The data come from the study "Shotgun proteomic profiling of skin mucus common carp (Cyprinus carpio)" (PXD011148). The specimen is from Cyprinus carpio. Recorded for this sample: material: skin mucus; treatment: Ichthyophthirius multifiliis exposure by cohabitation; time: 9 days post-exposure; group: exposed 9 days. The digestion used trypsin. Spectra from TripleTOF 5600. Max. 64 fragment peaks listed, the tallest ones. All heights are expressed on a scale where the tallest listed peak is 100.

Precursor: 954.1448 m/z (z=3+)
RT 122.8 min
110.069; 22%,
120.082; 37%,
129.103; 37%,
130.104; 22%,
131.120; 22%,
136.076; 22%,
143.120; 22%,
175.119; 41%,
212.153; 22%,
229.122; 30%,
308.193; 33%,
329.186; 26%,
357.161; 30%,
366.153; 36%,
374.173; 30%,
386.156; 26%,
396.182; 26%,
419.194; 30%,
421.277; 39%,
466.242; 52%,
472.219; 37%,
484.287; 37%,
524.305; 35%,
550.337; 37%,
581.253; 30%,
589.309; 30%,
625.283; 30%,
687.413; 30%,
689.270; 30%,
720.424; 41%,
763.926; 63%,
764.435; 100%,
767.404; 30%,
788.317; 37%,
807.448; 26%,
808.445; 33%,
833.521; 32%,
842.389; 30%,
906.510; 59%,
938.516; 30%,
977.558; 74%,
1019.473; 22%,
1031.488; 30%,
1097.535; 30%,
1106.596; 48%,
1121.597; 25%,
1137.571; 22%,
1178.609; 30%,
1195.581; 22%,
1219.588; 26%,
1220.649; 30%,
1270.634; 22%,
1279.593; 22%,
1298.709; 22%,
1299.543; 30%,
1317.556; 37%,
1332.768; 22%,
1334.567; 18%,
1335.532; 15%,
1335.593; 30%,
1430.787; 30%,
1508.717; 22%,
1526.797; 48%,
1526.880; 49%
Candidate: SNDPQM(ox)VGENFVPPLLEAVLIDYQR - 90%
Chemical formula: C127H198N32O41S; Theoretical neutral mass: 2859.4113 Da; Explained intensity: 29%; Bonds covered: 10 of 24
Fragment assignments:
  120.082 immonium F
  136.076 immonium Y
  175.119 y1
  466.242 y3
  689.270 b6
  763.926 y13++
  788.317 b7
  807.448 y6
  906.510 y7
  977.558 y8
  1106.596 y9
  1317.556 b12-NH3
  1332.768 y11
  1334.567 b12
  1526.880 y13